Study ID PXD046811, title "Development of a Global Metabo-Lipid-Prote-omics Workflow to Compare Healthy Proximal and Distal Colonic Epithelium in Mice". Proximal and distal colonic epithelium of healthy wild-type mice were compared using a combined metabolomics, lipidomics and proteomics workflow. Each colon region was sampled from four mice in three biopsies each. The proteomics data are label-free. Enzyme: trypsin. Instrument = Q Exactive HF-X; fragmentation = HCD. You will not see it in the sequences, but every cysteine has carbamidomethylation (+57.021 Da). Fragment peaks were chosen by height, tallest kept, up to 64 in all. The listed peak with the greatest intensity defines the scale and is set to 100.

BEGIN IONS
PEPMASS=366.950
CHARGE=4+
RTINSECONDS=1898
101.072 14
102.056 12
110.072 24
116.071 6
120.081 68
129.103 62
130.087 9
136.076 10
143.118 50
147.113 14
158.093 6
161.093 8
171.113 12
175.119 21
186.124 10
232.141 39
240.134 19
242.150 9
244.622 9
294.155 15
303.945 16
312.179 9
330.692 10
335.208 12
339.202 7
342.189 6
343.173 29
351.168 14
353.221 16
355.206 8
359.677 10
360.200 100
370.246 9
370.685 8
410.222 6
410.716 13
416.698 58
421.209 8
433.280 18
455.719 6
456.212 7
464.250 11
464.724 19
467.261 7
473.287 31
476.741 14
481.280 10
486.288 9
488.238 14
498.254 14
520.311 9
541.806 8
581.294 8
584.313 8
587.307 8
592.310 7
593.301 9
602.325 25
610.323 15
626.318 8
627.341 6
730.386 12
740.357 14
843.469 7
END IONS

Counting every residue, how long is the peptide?
A total of 13 residues.

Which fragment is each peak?
147.113 is y1, 433.280 is y4, 520.311 is y5, 488.238 is b4, 244.622 is b4++, 587.307 is b5, 294.155 is b5++, 359.677 is b6++, 416.698 is b7++, 129.103 is y1-H2O, 130.087 is y1-NH3, 464.724 is b8-NH3++, 110.072 is immonium H

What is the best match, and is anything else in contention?
HNVHVMNISTGKK
Reliability: secure, 99%
Another precursor seems to contribute: QKLQELQGR, charge 3, m/z 367.21; its peaks: 175.119 is y1, 232.141 is y2, 360.200 is y3, 370.246 is b3, 473.287 is y4, 602.325 is y5, 730.386 is y6, 843.469 is y7